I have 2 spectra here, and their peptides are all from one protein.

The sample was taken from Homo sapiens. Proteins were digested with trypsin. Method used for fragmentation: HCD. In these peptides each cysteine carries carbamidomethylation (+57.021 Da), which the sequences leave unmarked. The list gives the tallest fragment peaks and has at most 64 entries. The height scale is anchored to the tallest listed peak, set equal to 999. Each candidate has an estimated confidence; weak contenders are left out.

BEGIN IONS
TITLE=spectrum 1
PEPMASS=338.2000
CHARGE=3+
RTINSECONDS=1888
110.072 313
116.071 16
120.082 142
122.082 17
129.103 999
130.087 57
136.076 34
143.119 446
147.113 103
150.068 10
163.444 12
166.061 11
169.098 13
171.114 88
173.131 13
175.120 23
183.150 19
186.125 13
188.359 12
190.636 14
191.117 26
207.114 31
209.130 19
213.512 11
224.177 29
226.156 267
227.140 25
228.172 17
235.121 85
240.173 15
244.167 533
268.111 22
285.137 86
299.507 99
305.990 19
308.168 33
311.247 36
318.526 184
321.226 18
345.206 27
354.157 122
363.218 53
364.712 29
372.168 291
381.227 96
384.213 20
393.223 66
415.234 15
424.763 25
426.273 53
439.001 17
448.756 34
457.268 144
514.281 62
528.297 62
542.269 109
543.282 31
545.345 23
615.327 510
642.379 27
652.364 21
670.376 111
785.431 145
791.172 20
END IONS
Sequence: VKGLSFHPK
Certainty: good, 90%
Assigned peaks: 110.07 [H immonium]; 120.08 [F immonium]; 129.10 [y1-H2O]; 130.09 [y1-NH3]; 147.11 [y1]; 190.64 [b4-H2O++]; 191.12 [y3++]; 226.16 [y2-H2O]; 227.14 [y2-NH3]; 228.17 [b2]; 244.17 [y2]; 308.17 [y5++]; 354.16 [internal-SFH-H2O]; 363.22 [y3-H2O]; 364.71 [y6++]; 372.17 [internal-SFH]; 381.23 [y3]; 384.21 [y7-H2O++]; 393.22 [y7++]; 448.76 [y8-NH3++]; 457.27 [y8++]; 528.30 [y4]; 615.33 [y5]; 785.43 [y7]

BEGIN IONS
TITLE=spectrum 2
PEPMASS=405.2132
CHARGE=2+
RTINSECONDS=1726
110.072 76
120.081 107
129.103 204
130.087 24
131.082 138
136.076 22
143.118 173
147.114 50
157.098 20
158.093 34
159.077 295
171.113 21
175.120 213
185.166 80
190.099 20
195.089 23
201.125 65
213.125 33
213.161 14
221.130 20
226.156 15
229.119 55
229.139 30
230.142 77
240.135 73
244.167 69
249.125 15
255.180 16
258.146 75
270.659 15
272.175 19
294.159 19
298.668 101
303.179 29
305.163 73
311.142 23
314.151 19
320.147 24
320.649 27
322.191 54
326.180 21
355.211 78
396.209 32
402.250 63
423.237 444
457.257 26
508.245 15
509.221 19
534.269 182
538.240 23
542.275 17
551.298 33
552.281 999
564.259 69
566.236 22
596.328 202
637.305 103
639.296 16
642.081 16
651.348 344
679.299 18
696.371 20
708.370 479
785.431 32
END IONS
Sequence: TGVQ[+0.9840]TFR
Certainty: firm, 99%
Assigned peaks: 120.08 [F immonium]; 129.10 [internal-GV-CO]; 131.08 [a2]; 157.10 [internal-GV]; 158.09 [y1-NH3]; 159.08 [b2]; 175.12 [y1]; 201.13 [internal-VQ[+0.9840]-CO]; 221.13 [internal-TF-CO]; 229.12 [internal-VQ[+0.9840]]; 240.14 [b3-H2O]; 249.13 [internal-TF]; 258.15 [b3]; 305.16 [y2-NH3]; 322.19 [y2]; 326.18 [y5++]; 396.21 [prec-H2O++]; 423.24 [y3]; 534.27 [y4-H2O]; 552.28 [y4]; 651.35 [y5]; 708.37 [y6]

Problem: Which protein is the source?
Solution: Coatomer subunit alpha (COPA, P53621).

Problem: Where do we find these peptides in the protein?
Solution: VKGLSFHPK (12-20), TGVQTFR (282-288).

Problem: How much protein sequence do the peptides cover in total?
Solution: Covered residues: 16/1224 (1%).